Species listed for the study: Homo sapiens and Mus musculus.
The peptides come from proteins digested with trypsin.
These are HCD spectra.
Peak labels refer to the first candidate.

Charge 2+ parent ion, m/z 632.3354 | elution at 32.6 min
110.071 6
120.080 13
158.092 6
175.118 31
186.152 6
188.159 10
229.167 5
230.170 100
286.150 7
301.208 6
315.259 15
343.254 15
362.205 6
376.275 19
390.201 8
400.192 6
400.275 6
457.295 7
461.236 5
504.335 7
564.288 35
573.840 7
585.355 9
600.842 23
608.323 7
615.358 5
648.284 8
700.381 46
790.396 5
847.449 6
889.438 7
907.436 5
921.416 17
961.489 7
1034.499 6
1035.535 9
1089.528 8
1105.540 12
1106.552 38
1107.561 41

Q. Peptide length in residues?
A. 9 residues.

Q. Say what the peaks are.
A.
  175.118 y1
  564.288 y4
  921.416 y8
  343.254 b1
  400.275 b2
  457.295 b3
  585.355 b4
  700.381 b5
  847.449 b6
  961.489 b7
  158.092 y1-NH3
  286.150 y2-NH3
  400.192 y3-NH3
  315.259 a1
  120.080 imm F
  230.170 tag ion

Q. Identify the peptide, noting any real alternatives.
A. [+229.1629]-LGGQDFNQR
Probability: 0.99

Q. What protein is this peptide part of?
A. Heat shock 70 kDa protein 13 (HSPA13, P48723, Homo sapiens), residues 254 to 262 (not unique: other genes encoding it, 1).

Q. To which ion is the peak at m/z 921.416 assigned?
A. The peak at m/z 921.416 is y8: the last 8 residues (GGQDFNQR), charge 1+.